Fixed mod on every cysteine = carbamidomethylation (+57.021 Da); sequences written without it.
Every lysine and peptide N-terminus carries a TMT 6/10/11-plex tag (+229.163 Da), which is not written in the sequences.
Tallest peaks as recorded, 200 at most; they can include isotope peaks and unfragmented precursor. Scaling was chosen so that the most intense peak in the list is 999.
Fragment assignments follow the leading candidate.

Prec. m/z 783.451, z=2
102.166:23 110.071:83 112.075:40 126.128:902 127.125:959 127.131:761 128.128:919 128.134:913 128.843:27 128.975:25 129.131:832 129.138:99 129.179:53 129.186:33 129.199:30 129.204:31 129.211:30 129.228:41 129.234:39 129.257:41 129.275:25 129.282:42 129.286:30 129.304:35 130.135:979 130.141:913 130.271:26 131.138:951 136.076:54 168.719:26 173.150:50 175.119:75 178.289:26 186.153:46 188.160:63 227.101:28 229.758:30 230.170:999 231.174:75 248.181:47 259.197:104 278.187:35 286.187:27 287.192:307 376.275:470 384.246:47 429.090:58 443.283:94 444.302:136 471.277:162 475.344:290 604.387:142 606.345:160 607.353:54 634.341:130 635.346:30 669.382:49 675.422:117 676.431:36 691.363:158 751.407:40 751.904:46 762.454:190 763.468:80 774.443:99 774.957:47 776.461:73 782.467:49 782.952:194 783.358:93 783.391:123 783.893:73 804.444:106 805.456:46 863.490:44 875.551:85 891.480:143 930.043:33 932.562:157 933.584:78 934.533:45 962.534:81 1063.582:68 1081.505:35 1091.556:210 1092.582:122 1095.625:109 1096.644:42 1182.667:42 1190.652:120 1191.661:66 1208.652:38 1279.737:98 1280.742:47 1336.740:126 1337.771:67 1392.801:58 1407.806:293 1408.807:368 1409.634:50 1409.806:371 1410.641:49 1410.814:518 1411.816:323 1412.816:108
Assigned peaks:
tag reporter: 126.128
tag reporter: 127.125
tag reporter: 127.131
tag reporter: 128.128
tag reporter: 128.134
tag reporter: 129.131
tag reporter: 129.138
tag reporter: 130.135
tag reporter: 130.141
tag reporter: 131.138
immonium Y: 136.076
tag ion: 230.170
tag ion isotope: 231.174
a(1): 259.197
b(1): 287.192
y(1): 376.275
b(2): 384.246
a(3): 443.283
b(3): 471.277
y(2): 475.344
y(3): 604.387
a(4): 606.345
a(4) isotope: 607.353
b(4): 634.341
b(4) isotope: 635.346
y(4): 675.422
y(4) isotope: 676.431
b(5): 691.363
y(5): 762.454
precursor-H2O(2+): 774.443
b(6): 804.444
b(7): 891.480
y(7): 932.562
b(9): 1091.556
y(8): 1095.625
y(9): 1182.667
Putative peptide: GPSYGLSAEVK
Probability: 0.99
PTMs: only the fixed ones; Molecular formula: C65[13C]8H118N14[15N]2O21; Calculated mass: 1564.8867 Da; Intensity explained: 70%; Cleavages seen: 10 of 10

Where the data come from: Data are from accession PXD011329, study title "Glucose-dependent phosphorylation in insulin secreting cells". Derived from Rattus norvegicus. Sample conditions: strain: INS-1E; material: cell lysate; medium: Krebs-Ringer bicarbonate HEPES buffer; multiplexed conditions: high glucose 16.7 mM and low glucose 2.5 mM at 5, 30 and 60 min. Proteolysis: trypsin. Acquisition was done on LTQ Orbitrap Elite.